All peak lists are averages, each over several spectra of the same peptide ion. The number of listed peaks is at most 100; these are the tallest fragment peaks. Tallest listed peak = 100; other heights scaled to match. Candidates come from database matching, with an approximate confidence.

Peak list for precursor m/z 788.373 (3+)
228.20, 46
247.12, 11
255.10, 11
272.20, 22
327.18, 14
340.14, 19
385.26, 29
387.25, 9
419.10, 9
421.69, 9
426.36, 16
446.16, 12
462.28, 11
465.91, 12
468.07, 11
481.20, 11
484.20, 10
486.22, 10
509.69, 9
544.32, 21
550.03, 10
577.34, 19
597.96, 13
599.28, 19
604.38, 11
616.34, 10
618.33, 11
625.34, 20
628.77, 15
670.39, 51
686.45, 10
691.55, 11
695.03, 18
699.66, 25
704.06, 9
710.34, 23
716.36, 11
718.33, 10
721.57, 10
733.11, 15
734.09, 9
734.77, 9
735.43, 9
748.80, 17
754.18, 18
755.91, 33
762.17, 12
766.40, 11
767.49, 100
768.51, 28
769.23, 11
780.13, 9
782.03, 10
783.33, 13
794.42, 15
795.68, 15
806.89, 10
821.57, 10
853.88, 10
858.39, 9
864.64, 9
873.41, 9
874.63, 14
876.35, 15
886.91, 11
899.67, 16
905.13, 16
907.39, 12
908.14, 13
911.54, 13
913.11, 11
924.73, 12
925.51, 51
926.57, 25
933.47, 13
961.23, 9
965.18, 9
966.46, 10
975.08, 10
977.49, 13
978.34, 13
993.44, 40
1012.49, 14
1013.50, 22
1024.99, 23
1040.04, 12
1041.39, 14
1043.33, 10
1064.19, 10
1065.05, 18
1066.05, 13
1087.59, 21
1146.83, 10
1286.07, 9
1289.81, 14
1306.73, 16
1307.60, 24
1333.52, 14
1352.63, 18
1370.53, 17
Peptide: VQVVM[Oxidation]SDM[Oxidation]APNM[Oxidation]SGTPAVDIPR - 99%
Elemental formula: C97H163N27O35S3
Share of listed intensity explained: 30%
Backbone bonds with an ion: 12 of 21
Protein: Ribosomal RNA large subunit methyltransferase E (rlmE, P0C0R7)
Order not shown by the fragments: V1-Q2, M5-M8, P10-M12, G14-T15, V18-D19, P21-R22
Peak identities: [(272.20, "y2"), (385.26, "y3"), (599.28, "y5"), (670.39, "y6"), (767.49, "y7"), (925.51, "y9"), (1012.49, "y10"), (721.57, "y14^2+"), (228.20, "b2"), (327.18, "b3"), (426.36, "b4"), (993.44, "b9"), (1333.52, "b12-H2O"), (768.51, "y7 M+1"), (926.57, "y9 M+1")]

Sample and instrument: Species: Escherichia coli. Peptides were fragmented with HCD. Fragment masses are of low resolution, good to about 0.5 m/z.